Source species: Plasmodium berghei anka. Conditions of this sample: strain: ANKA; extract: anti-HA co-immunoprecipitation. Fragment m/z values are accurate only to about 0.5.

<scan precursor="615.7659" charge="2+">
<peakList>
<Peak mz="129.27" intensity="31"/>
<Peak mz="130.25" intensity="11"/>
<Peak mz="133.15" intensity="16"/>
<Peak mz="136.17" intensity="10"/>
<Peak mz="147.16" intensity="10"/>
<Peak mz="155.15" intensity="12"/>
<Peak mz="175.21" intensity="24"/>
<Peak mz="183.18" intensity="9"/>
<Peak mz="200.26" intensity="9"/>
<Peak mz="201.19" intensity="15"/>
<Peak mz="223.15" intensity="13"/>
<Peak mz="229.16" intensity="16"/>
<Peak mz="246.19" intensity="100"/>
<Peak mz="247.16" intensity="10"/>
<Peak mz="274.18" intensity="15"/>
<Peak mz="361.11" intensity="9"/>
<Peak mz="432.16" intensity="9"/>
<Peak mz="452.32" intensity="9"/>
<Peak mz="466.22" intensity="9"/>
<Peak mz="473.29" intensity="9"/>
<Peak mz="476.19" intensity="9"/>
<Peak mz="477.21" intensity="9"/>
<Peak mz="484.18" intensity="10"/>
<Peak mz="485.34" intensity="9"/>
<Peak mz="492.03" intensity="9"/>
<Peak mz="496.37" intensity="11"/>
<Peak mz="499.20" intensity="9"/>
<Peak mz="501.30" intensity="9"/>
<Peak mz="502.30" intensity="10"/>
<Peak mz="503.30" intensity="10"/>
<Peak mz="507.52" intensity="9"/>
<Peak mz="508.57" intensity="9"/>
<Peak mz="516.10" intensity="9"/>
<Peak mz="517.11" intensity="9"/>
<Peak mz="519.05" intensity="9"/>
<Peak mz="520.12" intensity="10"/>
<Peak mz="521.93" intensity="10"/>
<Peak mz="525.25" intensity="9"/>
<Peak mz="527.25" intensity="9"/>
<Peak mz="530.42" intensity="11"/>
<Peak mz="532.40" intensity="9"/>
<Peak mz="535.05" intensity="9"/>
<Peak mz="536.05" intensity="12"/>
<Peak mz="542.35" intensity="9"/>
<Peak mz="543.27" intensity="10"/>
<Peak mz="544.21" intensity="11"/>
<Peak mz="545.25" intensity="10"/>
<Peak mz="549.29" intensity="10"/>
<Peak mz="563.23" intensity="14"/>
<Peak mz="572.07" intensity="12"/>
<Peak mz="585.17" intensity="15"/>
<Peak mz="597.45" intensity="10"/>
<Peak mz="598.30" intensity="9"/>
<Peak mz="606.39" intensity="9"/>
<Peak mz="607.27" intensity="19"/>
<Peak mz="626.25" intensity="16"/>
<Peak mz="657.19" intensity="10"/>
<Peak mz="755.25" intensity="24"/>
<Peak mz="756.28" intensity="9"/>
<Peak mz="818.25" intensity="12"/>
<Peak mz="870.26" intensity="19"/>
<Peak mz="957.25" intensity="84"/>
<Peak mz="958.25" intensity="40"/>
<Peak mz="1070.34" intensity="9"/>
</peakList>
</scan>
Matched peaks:
* 175.21 = y1 +R
* 466.22 = y3 +YK
* 626.25 = y4 +C(cam)
* 755.25 = y5 +E
* 870.26 = y6 +D
* 957.25 = y7 +S
* 1070.34 = y8 +L
* 274.18 = b2 +C(cam)L
* 361.11 = b3 +S
* 476.19 = b4 +D
* 246.19 = a2
* 136.17 = imm. Y
* 756.28 = y5 M+1
* 958.25 = y7 M+1
Sequence: C(cam)LSDEC(cam)YKR (secure, 99%)
Elemental formula: C49H79N15O18S2
Share of listed intensity explained: 41%
Bonds covered: 7 of 8
Order taken from the database: Y7-K8